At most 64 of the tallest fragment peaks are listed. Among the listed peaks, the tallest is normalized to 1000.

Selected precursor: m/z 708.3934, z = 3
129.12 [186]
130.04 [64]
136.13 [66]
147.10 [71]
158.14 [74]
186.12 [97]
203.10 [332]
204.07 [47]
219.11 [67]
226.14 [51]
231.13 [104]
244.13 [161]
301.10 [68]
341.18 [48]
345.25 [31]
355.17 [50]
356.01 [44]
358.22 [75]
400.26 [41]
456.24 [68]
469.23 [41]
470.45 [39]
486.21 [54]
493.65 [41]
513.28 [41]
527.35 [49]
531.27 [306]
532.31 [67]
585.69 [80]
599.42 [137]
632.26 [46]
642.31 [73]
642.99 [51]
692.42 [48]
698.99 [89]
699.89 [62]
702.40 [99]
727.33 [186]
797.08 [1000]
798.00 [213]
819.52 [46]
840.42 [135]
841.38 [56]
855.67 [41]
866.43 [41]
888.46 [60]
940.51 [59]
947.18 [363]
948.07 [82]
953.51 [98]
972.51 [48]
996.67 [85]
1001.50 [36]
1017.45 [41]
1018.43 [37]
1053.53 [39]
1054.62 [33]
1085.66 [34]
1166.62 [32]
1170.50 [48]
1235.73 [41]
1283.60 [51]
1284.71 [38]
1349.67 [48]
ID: MVGKDPRSDIALIQIQNPK
Reliability: near certain
Elemental formula: C92H159N27O28S | Backbone bonds with an ion: 11 of 18 | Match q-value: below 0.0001 | Neutral mass: 2122.158 Da | Order taken from the database: G3-D5, P6-A11
Assigned peaks: y1-H2O 129.12 | y1 147.10 | a2 203.10 | y2-H2O 226.14 | b2 231.13 | y2 244.13 | y3-NH3 341.18 | y3 358.22 | y4-NH3 469.23 | y4 486.21 | b5 531.27 | b5 isotope 532.31 | b11²⁺ 585.69 | y5 599.42 | b12²⁺ 642.31 | b13²⁺ 698.99 | parent-H2O³⁺ 702.40 | y6 727.33 | y14²⁺ 797.08 | b15²⁺ 819.52 | y7 840.42 | y7 isotope 841.38 | b17²⁺ 940.51 | y17²⁺ 947.18 | y8 953.51 | y18²⁺ 996.67 | b11 1170.50 | y11-NH3 1235.73 | b12 1283.60 | b12 isotope 1284.71

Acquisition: The protease here was trypsin. Acquired on Orbitrap Fusion with HCD. Low-resolution MS/MS; allow 0.5 m/z on fragment masses.